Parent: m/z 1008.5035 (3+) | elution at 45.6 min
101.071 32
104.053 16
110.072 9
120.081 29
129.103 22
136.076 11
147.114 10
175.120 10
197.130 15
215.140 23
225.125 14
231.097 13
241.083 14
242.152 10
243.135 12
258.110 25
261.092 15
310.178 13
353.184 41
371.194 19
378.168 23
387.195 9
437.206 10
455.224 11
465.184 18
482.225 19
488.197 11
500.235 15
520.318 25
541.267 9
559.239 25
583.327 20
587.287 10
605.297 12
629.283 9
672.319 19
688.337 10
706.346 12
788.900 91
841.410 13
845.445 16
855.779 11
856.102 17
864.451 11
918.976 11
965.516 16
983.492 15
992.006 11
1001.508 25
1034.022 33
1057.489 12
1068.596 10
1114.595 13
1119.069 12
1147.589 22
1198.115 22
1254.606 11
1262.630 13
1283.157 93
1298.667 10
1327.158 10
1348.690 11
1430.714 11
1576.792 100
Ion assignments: 147.114 [y1 +K]; 310.178 [y2 +Y]; 520.318 [y4 +PL]; 864.451 [y7 +ENT]; 1001.508 [y8 +H]; 1114.595 [y9 +L]; 1348.690 [y11 +SF]; 1576.792 [y13 +PM]; 788.900 [y13²⁺]; 845.445 [y14²⁺ +I]; 918.976 [y15²⁺ +F]; 983.492 [y16²⁺ +E]; 1034.022 [y17²⁺ +T]; 1119.069 [y19²⁺ +GI]; 1147.589 [y20²⁺ +G]; 1198.115 [y21²⁺ +T]; 1262.630 [y22²⁺ +E]; 1327.158 [y23²⁺ +E]; 243.135 [b2 +EL]; 371.194 [b3 +Q]; 500.235 [b4 +E]; 629.283 [b5 +E]; 129.103 [y1-H2O]; 225.125 [b2-H2O]; 353.184 [b3-H2O]; 482.225 [b4-H2O]; 215.140 [a2]; 231.097 [internal-ET]; 242.152 [internal-LQ]; 258.110 [internal-QE]; 378.168 [internal-TEF]; 101.071 [Q immonium]; 104.053 [M immonium]; 110.072 [H immonium]; 120.081 [F immonium]; 136.076 [Y immonium]
Potential peptides:
1. ELQEETGGITEFIPMSFLHENTPLYK 50%
2. EIQEETGGITEFIPMSFLHENTPLYK 50%
Mass alone cannot separate the I and L versions.
Observed mass: 3022.489 Da

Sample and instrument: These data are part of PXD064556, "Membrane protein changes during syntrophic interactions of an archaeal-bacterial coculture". The study's record names Nitratidesulfovibrio vulgaris str. Hildenborough and Methanococcus maripaludis S2. The sample: material: whole cells; medium: CCMA medium, anaerobic, 37 °C; time: stationary phase. Digested with trypsin. Fragmentation was carried out by HCD, with Orbitrap Exploris 480 as the instrument.